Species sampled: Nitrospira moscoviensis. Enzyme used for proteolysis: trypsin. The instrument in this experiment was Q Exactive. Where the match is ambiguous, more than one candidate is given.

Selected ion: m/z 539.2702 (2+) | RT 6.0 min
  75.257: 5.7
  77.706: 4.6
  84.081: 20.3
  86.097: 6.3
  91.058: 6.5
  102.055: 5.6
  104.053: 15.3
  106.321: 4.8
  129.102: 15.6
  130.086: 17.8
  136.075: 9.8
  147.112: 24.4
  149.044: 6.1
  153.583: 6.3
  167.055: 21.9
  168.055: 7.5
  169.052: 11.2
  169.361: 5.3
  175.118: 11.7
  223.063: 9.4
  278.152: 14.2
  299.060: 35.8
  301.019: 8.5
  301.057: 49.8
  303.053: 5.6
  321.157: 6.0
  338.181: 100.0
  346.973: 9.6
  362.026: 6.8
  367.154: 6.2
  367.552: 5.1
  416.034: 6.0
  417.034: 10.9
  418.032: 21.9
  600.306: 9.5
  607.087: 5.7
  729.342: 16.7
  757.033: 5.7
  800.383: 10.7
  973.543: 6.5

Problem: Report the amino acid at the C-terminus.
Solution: It is lysine (K).

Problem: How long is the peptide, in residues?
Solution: The peptide has 9 residues.

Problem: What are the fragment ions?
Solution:
147.112 y1
84.081 imm K-NH3
130.086 y1-NH3
729.342 b6
129.102 y1-H2O
104.053 imm M
278.152 y2
800.383 b7
600.306 b5
102.055 imm E

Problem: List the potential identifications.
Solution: SREVQEAMK
Certainty: 0.98

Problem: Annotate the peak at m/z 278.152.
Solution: m/z 278.152 is labelled y2, which refers to the last 2 residues (MK), charge 1+.

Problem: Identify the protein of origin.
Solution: Chaperone protein DnaK (dnaK, A0A0K2GDF1), residues 79 to 87.

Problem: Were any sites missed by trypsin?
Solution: Number missed: 1, directly after R2.

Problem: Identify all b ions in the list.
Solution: b5, b6 and b7.